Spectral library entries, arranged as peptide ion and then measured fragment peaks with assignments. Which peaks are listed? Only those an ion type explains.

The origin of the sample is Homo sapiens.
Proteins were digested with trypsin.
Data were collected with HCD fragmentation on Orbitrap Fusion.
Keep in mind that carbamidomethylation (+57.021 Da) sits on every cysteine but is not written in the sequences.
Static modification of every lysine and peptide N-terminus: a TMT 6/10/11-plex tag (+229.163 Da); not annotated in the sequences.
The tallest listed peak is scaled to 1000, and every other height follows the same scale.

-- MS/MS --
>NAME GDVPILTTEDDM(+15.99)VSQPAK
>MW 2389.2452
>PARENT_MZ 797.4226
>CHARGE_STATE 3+
n          m/z        intensité  attribution
===========================================
1          230.170    1000       cleaved tag
2          376.275    259        y1
3          402.217    110        b2
4          447.312    64         y2
5          501.286    158        b3
6          544.365    436        y3
7          598.339    64         b4
8          655.396    48         y4-NH3
9          683.428    58         a5
10         711.424    234        b5
11         759.463    130        y5
12         824.509    165        b6
13         925.553    63         b7
Confidence in the match: confident

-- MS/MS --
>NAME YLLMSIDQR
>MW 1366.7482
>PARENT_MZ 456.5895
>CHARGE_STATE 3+
n          m/z        intensité  attribution
===========================================
1          157.108    27         y1-H2O
2          158.092    46         y1-NH3
3          173.128    201        internal SI-CO
4          175.119    193        y1
5          191.084    22         internal MS-CO
6          201.122    32         internal SI
7          219.081    23         internal MS
8          230.170    367        cleaved tag
9          244.093    52         internal DQ
10         285.165    38         y2-H2O
11         286.150    136        y2-NH3
12         303.177    981        y2
13         365.237    173        a1
14         393.232    781        b1
15         401.176    36         y3-NH3
16         418.203    241        y3
17         478.321    185        a2
18         506.316    1000       b2
19         531.288    78         y4
20         591.404    88         a3
21         601.291    33         y5-NH3
22         618.316    376        y5
23         619.408    542        b3
24         731.355    37         y6-H2O
25         749.354    97         y6
26         750.433    70         b4
27         837.480    23         b5
Confidence in the match: confident